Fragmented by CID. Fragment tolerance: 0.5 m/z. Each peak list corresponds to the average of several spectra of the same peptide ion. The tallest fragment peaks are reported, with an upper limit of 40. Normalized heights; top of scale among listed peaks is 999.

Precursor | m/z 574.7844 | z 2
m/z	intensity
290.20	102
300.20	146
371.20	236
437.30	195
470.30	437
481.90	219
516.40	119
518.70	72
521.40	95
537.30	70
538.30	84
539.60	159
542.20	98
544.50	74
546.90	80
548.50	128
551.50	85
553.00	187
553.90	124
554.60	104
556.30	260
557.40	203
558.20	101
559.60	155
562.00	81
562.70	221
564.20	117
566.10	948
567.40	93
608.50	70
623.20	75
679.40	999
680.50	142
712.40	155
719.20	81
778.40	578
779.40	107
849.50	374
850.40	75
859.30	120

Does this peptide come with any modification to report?
Yes. To report: oxidation on M8.

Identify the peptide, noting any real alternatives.
1. DALAVLEM(+15.99)DR (0.99)

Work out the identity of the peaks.
y2+ at 290.20 | y3+ at 437.30 | y5+ at 679.40 | y6+ at 778.40 | y7+ at 849.50 | y8++ at 481.90 | b3+ at 300.20 | b4+ at 371.20 | b5+ at 470.30 | b7+ at 712.40 | precursor-H2O++ at 566.10 | y5+ M+1 at 680.50 | y6+ M+1 at 779.40 | y7+ M+1 at 850.40

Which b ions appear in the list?
b3, b4, b5 and b7.

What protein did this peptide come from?
Transcription initiation factor TFIID subunit 4 (taf4, Q9P7S4), residues 333 to 342.